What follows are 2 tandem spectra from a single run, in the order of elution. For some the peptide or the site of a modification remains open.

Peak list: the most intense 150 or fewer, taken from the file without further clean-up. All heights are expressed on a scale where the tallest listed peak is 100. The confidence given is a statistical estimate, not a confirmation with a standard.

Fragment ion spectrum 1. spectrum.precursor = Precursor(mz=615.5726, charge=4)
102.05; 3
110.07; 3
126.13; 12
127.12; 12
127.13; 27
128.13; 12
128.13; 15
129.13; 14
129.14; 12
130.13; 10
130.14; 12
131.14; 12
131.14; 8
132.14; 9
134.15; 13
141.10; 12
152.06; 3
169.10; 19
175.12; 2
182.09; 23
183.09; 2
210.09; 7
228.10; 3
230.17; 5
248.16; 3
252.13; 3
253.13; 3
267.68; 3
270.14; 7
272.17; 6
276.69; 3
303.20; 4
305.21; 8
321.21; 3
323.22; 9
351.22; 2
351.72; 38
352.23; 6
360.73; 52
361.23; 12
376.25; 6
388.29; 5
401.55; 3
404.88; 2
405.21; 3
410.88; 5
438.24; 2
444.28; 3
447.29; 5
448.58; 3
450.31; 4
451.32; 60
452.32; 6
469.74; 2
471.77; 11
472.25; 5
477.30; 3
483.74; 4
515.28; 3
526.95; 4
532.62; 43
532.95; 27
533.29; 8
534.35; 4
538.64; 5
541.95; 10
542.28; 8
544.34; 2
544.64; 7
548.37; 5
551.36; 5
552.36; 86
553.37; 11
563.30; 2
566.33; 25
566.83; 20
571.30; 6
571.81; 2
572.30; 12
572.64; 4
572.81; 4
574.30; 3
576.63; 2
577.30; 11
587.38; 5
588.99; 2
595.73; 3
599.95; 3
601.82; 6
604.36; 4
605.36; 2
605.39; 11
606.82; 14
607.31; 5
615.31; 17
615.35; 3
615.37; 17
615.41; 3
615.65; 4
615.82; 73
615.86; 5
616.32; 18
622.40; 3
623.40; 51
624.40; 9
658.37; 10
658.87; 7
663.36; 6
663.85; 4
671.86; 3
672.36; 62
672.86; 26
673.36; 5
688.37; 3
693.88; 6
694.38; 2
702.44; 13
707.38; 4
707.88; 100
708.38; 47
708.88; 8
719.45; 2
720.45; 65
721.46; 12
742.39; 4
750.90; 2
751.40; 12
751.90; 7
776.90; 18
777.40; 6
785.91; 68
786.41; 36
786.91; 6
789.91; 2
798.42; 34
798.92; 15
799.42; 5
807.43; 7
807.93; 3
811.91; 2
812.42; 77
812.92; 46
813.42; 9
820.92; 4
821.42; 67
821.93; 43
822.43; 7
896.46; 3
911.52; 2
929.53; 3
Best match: [+304.2071]-ATPRPDSNSLASS[+79.9663]APATK[+304.2071]
Estimated confidence: more likely than not
Also possible: [+304.2071]-ATPRPDSNSLAS[+79.9663]SAPATK[+304.2071] - less likely; [+304.2071]-ATPRPDSNS[+79.9663]LASSAPATK[+304.2071] - less likely
Precursor neutral mass: 2458.261 Da
Peaks accounted for for the leading candidate: 451.32 [y1], 552.36 [y2], 276.69 [y2 2+], 623.40 [y3], 720.45 [y4], 360.73 [y4 2+], 376.25 [b1], 477.30 [b2], 471.77 [b6 2+], 515.28 [b7 2+], 572.30 [b8 2+], 672.36 [b10 2+], 707.88 [b11 2+], 751.40 [b12 2+], 534.35 [y2-H2O], 267.68 [y2-H2O 2+], 605.39 [y3-H2O], 303.20 [y3-H2O 2+], 702.44 [y4-H2O], 351.72 [y4-H2O 2+], 563.30 [b8-H2O 2+], 606.82 [b9-H2O 2+], 663.36 [b10-H2O 2+], 742.39 [b12-H2O 2+], 785.91 [b13-H3PO4 2+], 821.42 [b14-H3PO4 2+], 141.10 [internal AP-CO], 169.10 [internal AP], 252.13 [internal PAT-H2O], 270.14 [internal PAT], 305.21 [intact tag], 126.13 [tag reporter], 127.12 [tag reporter], 127.13 [tag reporter], 128.13 [tag reporter], 128.13 [tag reporter], 129.13 [tag reporter], 129.14 [tag reporter], 130.13 [tag reporter], 130.14 [tag reporter], 131.14 [tag reporter], 131.14 [tag reporter], 132.14 [tag reporter], 134.15 [tag reporter], 352.23 [y4-H2O 2+ M+1], 361.23 [y4 2+ M+1], 452.32 [y1 M+1], 553.37 [y2 M+1], 572.81 [b8 2+ M+1], 607.31 [b9-H2O 2+ M+1], 624.40 [y3 M+1], 663.85 [b10-H2O 2+ M+1], 672.86 [b10 2+ M+1], 673.36 [b10 2+ M+2], 708.38 [b11 2+ M+1], 708.88 [b11 2+ M+2], 721.46 [y4 M+1], 751.90 [b12 2+ M+1], 786.41 [b13-H3PO4 2+ M+1], 786.91 [b13-H3PO4 2+ M+2], 821.93 [b14-H3PO4 2+ M+1], 822.43 [b14-H3PO4 2+ M+2]

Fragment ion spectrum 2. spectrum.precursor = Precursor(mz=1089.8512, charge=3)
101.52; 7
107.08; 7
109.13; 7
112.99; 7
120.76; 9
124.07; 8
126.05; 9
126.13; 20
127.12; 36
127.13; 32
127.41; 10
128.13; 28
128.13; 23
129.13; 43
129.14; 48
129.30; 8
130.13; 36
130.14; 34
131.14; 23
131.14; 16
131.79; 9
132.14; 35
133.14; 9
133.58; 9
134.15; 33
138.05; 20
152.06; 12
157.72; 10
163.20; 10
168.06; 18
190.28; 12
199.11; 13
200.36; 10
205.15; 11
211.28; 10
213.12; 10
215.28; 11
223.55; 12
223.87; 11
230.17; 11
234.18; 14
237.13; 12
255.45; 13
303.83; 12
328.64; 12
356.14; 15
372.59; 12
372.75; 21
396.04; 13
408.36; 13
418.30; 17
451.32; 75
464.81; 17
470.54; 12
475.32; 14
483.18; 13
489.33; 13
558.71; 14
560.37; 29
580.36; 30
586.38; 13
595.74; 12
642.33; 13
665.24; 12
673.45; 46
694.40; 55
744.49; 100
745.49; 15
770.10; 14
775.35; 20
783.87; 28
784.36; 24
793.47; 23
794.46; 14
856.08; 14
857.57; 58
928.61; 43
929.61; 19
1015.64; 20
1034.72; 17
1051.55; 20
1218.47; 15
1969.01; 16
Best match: [+304.2071]-LAALALASS[+79.9663]EN[+0.9840]SSTPEEC[+57.0215]EEVNEK[+304.2071]
Estimated confidence: more likely than not
Also possible: [+304.2071]-LAALALASSENSST[+79.9663]PEEC[+57.0215]EEVNEK[+304.2071] isolated at M+1 - less likely; [+304.2071]-LAALALASS[+79.9663]ENSSTPEEC[+57.0215]EEVNEK[+304.2071] isolated at M+1 - less likely
Precursor neutral mass: 3266.532 Da
Peaks accounted for for the leading candidate: 451.32 [y1], 580.36 [y2], 694.40 [y3], 793.47 [y4], 1051.55 [y6], 783.87 [y10 2+], 418.30 [b1], 489.33 [b2], 560.37 [b3], 673.45 [b4], 744.49 [b5], 857.57 [b6], 928.61 [b7], 1015.64 [b8], 775.35 [y10-NH3 2+], 199.11 [internal TP], 356.14 [internal PEE], 126.13 [tag reporter], 127.12 [tag reporter], 127.13 [tag reporter], 128.13 [tag reporter], 128.13 [tag reporter], 129.13 [tag reporter], 129.14 [tag reporter], 130.13 [tag reporter], 130.14 [tag reporter], 131.14 [tag reporter], 131.14 [tag reporter], 132.14 [tag reporter], 133.14 [tag reporter], 134.15 [tag reporter], 745.49 [b5 M+1], 929.61 [b7 M+1]

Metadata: Phosphoproteomics runs (pSer/pThr/pTyr) of TMT-labelled multiplexed samples, acquired in several TMT batches, each fractionated before LC-MS. The sample: fraction: 1. The enzyme used for digestion was trypsin. Which fragmentation method? HCD.